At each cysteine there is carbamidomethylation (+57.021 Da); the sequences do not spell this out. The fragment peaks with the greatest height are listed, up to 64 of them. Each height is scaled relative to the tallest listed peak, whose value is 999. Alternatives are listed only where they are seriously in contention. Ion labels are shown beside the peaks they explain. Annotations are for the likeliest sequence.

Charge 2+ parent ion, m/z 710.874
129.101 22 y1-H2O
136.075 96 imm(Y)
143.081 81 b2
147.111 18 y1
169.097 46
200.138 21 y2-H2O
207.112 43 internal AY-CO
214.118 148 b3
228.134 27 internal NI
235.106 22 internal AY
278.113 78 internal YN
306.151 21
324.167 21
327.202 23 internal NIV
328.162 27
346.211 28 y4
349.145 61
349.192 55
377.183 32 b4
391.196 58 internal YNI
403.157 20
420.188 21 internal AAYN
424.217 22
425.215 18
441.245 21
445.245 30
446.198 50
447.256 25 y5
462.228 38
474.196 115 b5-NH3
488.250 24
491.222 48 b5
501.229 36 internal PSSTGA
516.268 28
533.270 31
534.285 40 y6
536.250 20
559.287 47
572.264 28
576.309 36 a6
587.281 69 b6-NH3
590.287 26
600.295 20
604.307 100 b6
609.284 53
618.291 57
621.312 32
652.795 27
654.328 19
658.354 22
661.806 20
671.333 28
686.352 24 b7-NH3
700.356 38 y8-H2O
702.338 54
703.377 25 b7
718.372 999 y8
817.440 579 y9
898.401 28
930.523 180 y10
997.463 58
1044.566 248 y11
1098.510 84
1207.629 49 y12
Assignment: AAAYNIVPSSTGAAK
Certainty: 99%
Runners-up: none in contention
Modified residues: none
Formula: C62H101N17O21
Theoretical neutral mass: 1419.7358 Da
Matched intensity: 75%
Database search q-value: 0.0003
Neutral mass: 1419.733 Da

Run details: The enzyme used for digestion was trypsin. Fragmentation: HCD; instrument: LTQ Orbitrap Elite.